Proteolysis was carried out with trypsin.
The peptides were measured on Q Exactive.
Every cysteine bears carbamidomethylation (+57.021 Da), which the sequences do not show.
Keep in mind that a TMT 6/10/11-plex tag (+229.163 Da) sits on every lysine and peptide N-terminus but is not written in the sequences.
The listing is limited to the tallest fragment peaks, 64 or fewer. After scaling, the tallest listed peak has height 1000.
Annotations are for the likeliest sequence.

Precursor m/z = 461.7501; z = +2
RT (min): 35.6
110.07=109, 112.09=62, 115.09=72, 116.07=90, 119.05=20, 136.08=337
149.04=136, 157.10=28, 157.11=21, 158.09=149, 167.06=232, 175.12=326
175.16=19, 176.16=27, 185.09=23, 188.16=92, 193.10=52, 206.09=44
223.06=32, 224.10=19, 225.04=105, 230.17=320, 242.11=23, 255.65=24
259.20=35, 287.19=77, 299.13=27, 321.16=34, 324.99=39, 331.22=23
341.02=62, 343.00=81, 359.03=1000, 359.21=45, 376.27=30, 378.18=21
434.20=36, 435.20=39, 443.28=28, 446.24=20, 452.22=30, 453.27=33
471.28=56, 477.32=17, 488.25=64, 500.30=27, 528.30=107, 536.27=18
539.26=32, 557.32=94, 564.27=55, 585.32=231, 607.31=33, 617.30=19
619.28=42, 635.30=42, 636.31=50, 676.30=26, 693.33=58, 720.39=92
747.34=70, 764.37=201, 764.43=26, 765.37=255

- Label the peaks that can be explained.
  y1 +R	175.12
y4 +GGY	452.22
y5 +S	539.26
y6 +P	636.31
b1 +G	287.19
b3 +PS	471.28
b4 +G	528.30
b5 +G	585.32
y1-H2O	157.11
y1-NH3	158.09
y2-NH3	321.16
y3-NH3	378.18
y4-NH3	435.20
y6-NH3	619.28
b3-H2O	453.27
a1	259.20
a3	443.28
a4	500.30
a5	557.32
PSG-H2O internal	224.10
PSG internal	242.11
PSGG internal	299.13
imm R-NH3	112.09
imm Y	136.08
cleaved tag	230.17

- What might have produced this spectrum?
  - GPSGGYR, 99%

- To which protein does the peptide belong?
  ATP-dependent RNA helicase A (DHX9, Q08211), residues 1236 to 1242.

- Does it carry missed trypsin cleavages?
  None were missed.